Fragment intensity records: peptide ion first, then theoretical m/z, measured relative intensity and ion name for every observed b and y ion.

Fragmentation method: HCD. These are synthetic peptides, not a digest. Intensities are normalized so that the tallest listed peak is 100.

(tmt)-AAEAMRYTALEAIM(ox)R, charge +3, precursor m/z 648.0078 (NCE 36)
175.119: 61 y1,
301.207: 19 b1,
372.244: 11 b2,
430.237: 34 b6^2,
501.287: 42 b3,
506.276: 7 y4,
511.768: 3 b7^2,
562.292: 7 b8^2,
572.324: 53 b4,
597.811: 20 b9^2,
635.318: 5 y5,
654.353: 29 b10^2,
703.365: 17 b5,
718.874: 100 b11^2,
721.368: 7 y12^2,
748.402: 4 y6,
754.392: 75 b12^2,
810.935: 22 b13^2,
819.439: 4 y7,
884.452: 3 b14^2,
920.487: 2 y8

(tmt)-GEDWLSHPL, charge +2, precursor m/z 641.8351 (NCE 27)
229.155: 100 y2,
366.214: 11 y3,
416.234: 2 b2,
453.246: 5 y4,
527.761: 54 b7^2,
531.261: 19 b3,
576.288: 5 b8^2,
717.341: 7 b4,
752.409: 7 y6,
830.425: 14 b5,
917.457: 40 b6,
1054.516: 35 b7

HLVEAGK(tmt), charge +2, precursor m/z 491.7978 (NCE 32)
251.150: 96 b2,
350.219: 15 b3,
376.276: 4 y1,
433.297: 23 y2,
479.261: 9 b4,
504.334: 31 y3,
550.298: 4 b5,
633.377: 50 y4,
732.445: 100 y5,
845.529: 20 y6